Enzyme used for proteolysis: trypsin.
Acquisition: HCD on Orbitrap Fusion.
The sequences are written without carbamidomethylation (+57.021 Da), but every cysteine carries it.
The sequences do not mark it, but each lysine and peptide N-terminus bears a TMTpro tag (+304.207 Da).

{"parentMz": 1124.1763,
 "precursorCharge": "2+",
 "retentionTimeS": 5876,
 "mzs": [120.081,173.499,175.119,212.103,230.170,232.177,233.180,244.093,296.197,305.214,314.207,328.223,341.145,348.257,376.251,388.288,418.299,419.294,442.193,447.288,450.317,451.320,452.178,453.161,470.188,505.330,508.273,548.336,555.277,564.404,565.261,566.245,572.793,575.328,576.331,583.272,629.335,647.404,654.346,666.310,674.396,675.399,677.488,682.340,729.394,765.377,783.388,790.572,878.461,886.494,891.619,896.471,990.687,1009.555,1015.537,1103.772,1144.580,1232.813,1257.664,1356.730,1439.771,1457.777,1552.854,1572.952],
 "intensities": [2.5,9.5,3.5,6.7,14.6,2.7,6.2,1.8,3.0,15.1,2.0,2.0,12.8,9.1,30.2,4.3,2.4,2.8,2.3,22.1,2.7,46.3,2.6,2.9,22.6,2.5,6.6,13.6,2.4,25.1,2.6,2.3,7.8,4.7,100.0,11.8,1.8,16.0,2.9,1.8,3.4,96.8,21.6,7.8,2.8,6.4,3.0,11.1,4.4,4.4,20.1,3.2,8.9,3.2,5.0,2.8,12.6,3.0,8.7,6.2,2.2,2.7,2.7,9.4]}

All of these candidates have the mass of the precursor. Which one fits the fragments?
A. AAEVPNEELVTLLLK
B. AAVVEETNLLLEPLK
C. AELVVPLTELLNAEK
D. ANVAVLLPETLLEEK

(A)
The matched b and y ions number 19 for A, 4 for B, 2 for C and 2 for D.

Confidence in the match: 0.99
Fragment ions: 576.33: b3, 675.40: b4, 451.32: y1, 376.25: b1, 564.40: y2, 470.19: internal PNEE, 447.29: b2, 677.49: y3, 891.62: y5, 647.40: a4, 305.21: whole tag, 548.34: a3, 341.15: internal PNE, 1144.58: b8, 583.27: internal PNEEL, 790.57: y4, 1572.95: y11, 348.26: a1, 990.69: y6, 1257.66: b9, 682.34: internal PNEELV, 212.10: internal PN, 1356.73: b10, 1015.54: b7, 886.49: b6, 296.20: internal LVT-18, 1232.81: y8, 419.29: a2, 1103.77: y7, 1552.85: b12-18, 1457.78: b11, 1439.77: b11-18, 328.22: internal TLL, 314.21: internal LVT, 244.09: internal NE